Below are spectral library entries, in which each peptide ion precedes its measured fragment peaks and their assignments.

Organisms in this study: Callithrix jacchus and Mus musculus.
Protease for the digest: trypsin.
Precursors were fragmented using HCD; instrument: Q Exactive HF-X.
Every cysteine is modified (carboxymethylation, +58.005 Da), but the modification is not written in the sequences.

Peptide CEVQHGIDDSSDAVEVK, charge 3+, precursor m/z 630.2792
{130.0863, 31%} y1-NH3
{134.0269, 64%} a1
{136.0755, 26%}
{143.1184, 14%} internal GI-CO
{147.1127, 53%} y1
{157.0611, 20%} internal SS-H2O
{171.1134, 16%} internal GI
{175.0712, 24%} internal SS
{182.8251, 12%}
{199.0541, 21%}
{201.1237, 13%} internal EV-CO
{203.0650, 26%} internal DS
{228.1351, 10%} internal VQ
{229.1178, 14%} internal EV
{230.0803, 15%}
{231.0598, 18%} internal DD
{245.0585, 17%}
{246.1810, 62%} y2
{257.1279, 10%}
{263.0689, 100%} a2
{273.0543, 15%} b2-H2O
{274.0353, 15%}
{285.9482, 13%}
{291.0648, 92%} b2
{300.1578, 14%}
{304.1826, 39%}
{304.2246, 31%}
{331.1969, 59%}
{357.2132, 36%} y3-H2O
{365.1914, 17%} y7-H2O++
{375.2233, 35%} y3
{415.1851, 11%}
{423.1986, 11%} internal HGID
{474.2881, 26%} y4
{519.1906, 10%} b9-H2O++
{533.2345, 13%}
{545.3215, 55%} y5
{660.3511, 44%} y6
{712.2681, 16%} b6
{747.3828, 44%} y7
{766.3516, 12%}
{808.3217, 12%} b7-NH3
{825.3585, 15%} b7
{834.4206, 28%} y8
{949.4329, 19%} y9
{1038.3956, 13%} b9-NH3
{1064.4674, 14%} y10
{1148.0437, 13%}
{1234.5591, 19%} y12
Certainty: 99%

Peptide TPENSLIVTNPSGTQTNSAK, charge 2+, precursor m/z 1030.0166
{147.1132, 9%} y1
{156.9889, 6%}
{168.0650, 7%}
{171.1128, 11%} a2
{199.1073, 13%} b2
{204.0866, 20%}
{212.8917, 25%}
{212.9157, 30%}
{227.1030, 12%} internal PE
{244.1299, 7%}
{251.1479, 6%}
{304.1806, 15%}
{304.2251, 15%}
{305.1792, 11%} y3
{315.1656, 7%} internal NSL
{328.1472, 8%} b3
{341.1460, 31%} internal PEN
{366.1354, 7%}
{410.1653, 8%}
{419.2281, 8%} y4
{428.1774, 8%} internal PENS
{433.1702, 7%}
{442.1903, 15%} b4
{511.2119, 9%} b5-H2O
{520.2721, 14%} y5
{529.2213, 19%} b5
{541.2592, 9%} internal PENSL
{607.2778, 9%}
{612.2627, 9%}
{614.3105, 14%} a6
{624.2968, 35%} b6-H2O
{625.2874, 12%} b6-NH3
{642.3063, 25%} b6
{654.3367, 10%}
{727.3948, 8%} a7
{737.3519, 36%}
{738.3658, 17%} b7-NH3
{753.4012, 8%}
{755.3903, 24%} b7
{806.4029, 10%} y8
{836.4417, 7%} b8-H2O
{837.4323, 9%} b8-NH3
{854.4603, 13%} b8
{937.4603, 7%}
{972.4855, 11%} y10-H2O
{973.4482, 8%} y10-NH3
{979.4438, 7%}
{990.4836, 100%} y10
{1013.4781, 10%}
{1104.5186, 32%} y11
{1105.5051, 18%}
{1205.5770, 79%} y12
{1206.5654, 28%}
{1241.5548, 7%}
{1287.6023, 8%} y13-NH3
{1304.6346, 76%} y13
{1417.7124, 44%} y14
{1530.7988, 14%} y15
{1788.3406, 7%}
Certainty: 99%

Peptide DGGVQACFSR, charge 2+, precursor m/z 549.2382
{84.0446, 14%} immonium Q-NH3
{84.0810, 16%}
{86.0967, 37%}
{88.0399, 6%} a1
{101.0710, 12%} immonium Q
{102.0550, 20%}
{104.0529, 16%}
{110.0713, 27%}
{112.0870, 4%} immonium R-NH3
{115.0867, 6%}
{120.0807, 52%} immonium F
{129.1021, 40%}
{130.0863, 6%}
{134.0269, 5%}
{136.0754, 29%}
{145.0607, 5%} a2
{147.1124, 11%}
{155.1177, 8%}
{156.0768, 4%}
{157.0968, 6%}
{158.0917, 5%} y1-NH3
{171.0760, 4%}
{171.1124, 4%}
{173.0554, 14%} b2
{173.0913, 6%}
{175.1186, 36%} y1
{183.1122, 10%}
{185.0550, 6%}
{193.0968, 12%}
{201.1230, 100%}
{203.1180, 13%}
{207.1122, 4%}
{213.3994, 6%}
{216.0986, 6%}
{226.1181, 5%}
{228.1337, 5%}
{229.1177, 75%}
{230.0765, 65%} b3
{245.1214, 6%} y2-NH3
{247.1096, 4%}
{249.1229, 4%}
{251.1211, 18%}
{253.1293, 4%}
{262.1507, 9%} y2
{283.1389, 6%}
{301.1504, 18%} a4
{329.1455, 6%} b4
{343.2085, 4%}
{363.1976, 28%}
{376.1909, 6%}
{409.2208, 5%} y3
{478.2234, 22%}
{570.2300, 15%} y4
{570.3331, 8%}
{593.2508, 45%}
{641.2687, 33%} y5
{642.2932, 8%}
{701.3734, 5%}
{724.2908, 37%}
{751.3204, 8%} y6-H2O
{752.3031, 14%} y6-NH3
{769.3267, 34%} y6
{871.3591, 67%}
{1000.3969, 10%}
Certainty: 99%

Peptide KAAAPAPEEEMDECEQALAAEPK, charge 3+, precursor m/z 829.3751
{171.1124, 10%}
{173.1286, 7%}
{201.0871, 8%}
{201.1230, 12%}
{209.1032, 29%}
{212.1027, 15%}
{213.0862, 33%}
{215.1021, 8%}
{226.1534, 10%} y2-H2O
{227.1022, 8%}
{228.1342, 23%}
{229.1171, 11%}
{230.1129, 100%}
{231.0957, 61%}
{244.1648, 61%} y2
{248.1236, 43%}
{258.1084, 8%}
{300.1538, 10%}
{304.1765, 8%} b7++
{304.2208, 10%}
{322.1857, 18%}
{329.1807, 11%}
{342.2122, 24%} b4
{344.1444, 8%}
{355.1973, 24%} y3-H2O
{356.1435, 9%} internal PEE
{373.2073, 8%} y3
{405.2223, 9%} y8-H2O++
{423.2322, 10%}
{444.2456, 16%} y4
{506.2299, 11%}
{510.3049, 25%} b6
{515.2802, 27%} y5
{518.3053, 10%}
{536.3157, 9%}
{556.2638, 9%}
{593.3326, 9%}
{620.7869, 13%} b12++
{628.3658, 20%} y6
{699.4015, 24%} y7
{731.2519, 7%} internal PEEEMD
{736.3892, 8%} b8
{754.3508, 11%}
{825.3934, 15%}
{827.4634, 16%} y8
{865.4369, 12%} b9
{896.4280, 16%}
{956.4951, 9%} y9
{986.5396, 8%}
{994.4813, 22%} b10
{1011.4521, 46%}
{1012.4545, 52%}
{1110.5221, 19%}
{1111.5227, 26%}
{1117.5122, 12%} y10
{1125.5139, 8%} b11
{1239.5638, 18%}
{1240.5598, 36%} b12
{1275.5892, 9%}
{1310.6024, 24%}
{1311.6064, 50%}
{1361.5775, 8%} y12
{1409.6741, 14%}
{1410.6722, 32%}
Certainty: 99%